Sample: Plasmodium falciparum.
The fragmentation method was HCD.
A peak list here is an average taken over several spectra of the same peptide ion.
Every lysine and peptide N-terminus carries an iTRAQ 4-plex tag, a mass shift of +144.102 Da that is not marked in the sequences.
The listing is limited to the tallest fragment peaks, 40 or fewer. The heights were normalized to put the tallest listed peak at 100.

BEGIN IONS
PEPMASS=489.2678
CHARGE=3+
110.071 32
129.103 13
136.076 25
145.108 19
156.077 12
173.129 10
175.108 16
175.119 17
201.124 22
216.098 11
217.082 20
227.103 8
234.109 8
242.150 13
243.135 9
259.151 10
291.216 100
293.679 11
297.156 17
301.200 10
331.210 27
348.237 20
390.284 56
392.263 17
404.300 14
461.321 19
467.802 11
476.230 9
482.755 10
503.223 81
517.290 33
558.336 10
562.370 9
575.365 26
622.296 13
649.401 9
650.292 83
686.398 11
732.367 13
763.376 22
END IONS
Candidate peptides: {"NEDFLQNAVK": "secure"}
Modifications: only the fixed ones
Molecular formula: C59[13C]6H104N16[15N]2O20
Calculated mass: 1464.7816 Da
Share of listed intensity explained: 53%
Residues the ladder does not order: E2-D3
Fragment matches: 145.108 (intact tag); 242.150 (int(LQ)); 259.151 (b1); 291.216 (y1); 390.284 (y2); 461.321 (y3); 503.223 (b3); 558.336 (y4-NH3); 575.365 (y4); 622.296 (a4); 650.292 (b4); 686.398 (y5-NH3); 763.376 (b5)